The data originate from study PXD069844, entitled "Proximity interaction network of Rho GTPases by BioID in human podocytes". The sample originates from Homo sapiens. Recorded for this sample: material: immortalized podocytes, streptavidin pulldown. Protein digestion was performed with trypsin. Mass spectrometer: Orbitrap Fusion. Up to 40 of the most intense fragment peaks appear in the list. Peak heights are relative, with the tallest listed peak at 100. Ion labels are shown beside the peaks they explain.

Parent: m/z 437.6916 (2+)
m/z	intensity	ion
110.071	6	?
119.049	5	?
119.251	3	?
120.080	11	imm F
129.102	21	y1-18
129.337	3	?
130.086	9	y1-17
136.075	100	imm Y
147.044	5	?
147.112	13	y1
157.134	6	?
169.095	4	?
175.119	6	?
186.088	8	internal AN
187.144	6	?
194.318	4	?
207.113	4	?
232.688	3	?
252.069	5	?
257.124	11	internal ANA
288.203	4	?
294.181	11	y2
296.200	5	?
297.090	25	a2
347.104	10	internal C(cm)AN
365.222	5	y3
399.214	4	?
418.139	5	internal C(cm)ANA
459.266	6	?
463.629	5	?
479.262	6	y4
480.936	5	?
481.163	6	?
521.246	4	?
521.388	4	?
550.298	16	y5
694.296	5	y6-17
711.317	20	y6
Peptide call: YC(cm)ANAFK (confident, 99%)
PTMs: carboxymethylation on C2
Matched intensity: 73%
Bond coverage: 6 of 6
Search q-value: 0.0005
From protein: ATP-binding cassette sub-family E member 1 (ABCE1, P61221)
Stretches of unproven order: none